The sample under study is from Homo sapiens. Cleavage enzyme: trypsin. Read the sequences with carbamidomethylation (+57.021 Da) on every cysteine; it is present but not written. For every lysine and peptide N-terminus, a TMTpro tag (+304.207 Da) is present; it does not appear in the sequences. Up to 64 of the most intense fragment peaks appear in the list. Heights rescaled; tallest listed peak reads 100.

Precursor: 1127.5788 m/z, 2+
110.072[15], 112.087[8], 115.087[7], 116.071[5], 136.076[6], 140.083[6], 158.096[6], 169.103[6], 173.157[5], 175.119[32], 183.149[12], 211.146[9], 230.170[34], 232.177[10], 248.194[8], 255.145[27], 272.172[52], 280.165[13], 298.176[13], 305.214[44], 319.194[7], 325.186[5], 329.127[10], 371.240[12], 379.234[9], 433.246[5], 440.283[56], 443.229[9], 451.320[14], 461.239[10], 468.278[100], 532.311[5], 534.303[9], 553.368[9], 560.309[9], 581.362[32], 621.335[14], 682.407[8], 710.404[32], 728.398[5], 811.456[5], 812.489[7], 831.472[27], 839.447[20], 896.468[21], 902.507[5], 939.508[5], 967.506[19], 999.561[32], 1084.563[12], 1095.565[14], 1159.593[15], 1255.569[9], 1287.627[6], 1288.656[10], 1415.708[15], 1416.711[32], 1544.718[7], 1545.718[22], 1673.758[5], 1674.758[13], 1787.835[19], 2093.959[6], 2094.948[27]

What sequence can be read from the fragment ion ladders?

A precursor at m/z 1127.5788 with charge 2+ means a neutral mass of 2253.143 Da.

y series read C-terminus first; origin at water plus a proton (19.018):
y1 175.119: +156.101 = R
y2 272.172: +97.053 = P
y3 371.240: +99.068 = V
y4 534.303: +163.063 = Y
y5 621.335: +87.032 = S
y7 831.472: +210.137 = a gap, perhaps L/I + P
y8 902.507: +71.035 = A
y9 999.561: +97.054 = P
y10 1159.593: +160.032 = C(+57.02)
y? 1415.708: +256.115 = a gap consistent with Q + Q
Subtracting the last y ion from MH+: 838.44 = a gap, left open

b series, reading in from the N-terminus, initial value a proton (1.007):
b1 468.278: +467.271 = Y with the terminal +304.21
b2 581.362: +113.084 = L/I
b3 710.404: +129.042 = E
b4 839.447: +129.043 = E
b5 896.468: +57.021 = G
b6 967.506: +71.038 = A
b7 1095.565: +128.059 = Q

Sequence with mass gaps: YLEEGAQCPA<210.137>SYVPR. Read L as L or I.

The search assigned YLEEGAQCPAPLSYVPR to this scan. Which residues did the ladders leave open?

PL weighs 210.137, for the gap of 210.137.
Its calculated mass is 2253.142 Da, and the precursor gives 2253.143.

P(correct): 0.99
Explained peaks: {"b1": 468.278, "a1": 440.283, "y2": 272.172, "intact tag": 305.214, "y9": 999.561, "y1": 175.119, "b3": 710.404, "b2": 581.362, "y7": 831.472, "y2-NH3": 255.145, "b5": 896.468, "b4": 839.447, "b6": 967.506, "y10": 1159.593, "y13": 1415.708, "y5": 621.335, "b7": 1095.565, "PLS internal": 298.176, "PLS-H2O internal": 280.165, "y3": 371.240, "CPA internal": 329.127, "PLSY internal": 461.239, "a2": 553.368, "PLSYV internal": 560.309, "y4": 534.303, "PAPL internal": 379.234, "imm(R-NH3)": 112.087, "a3": 682.407, "imm(Y)": 136.076, "a6": 939.508, "a4": 811.456, "y8": 902.507}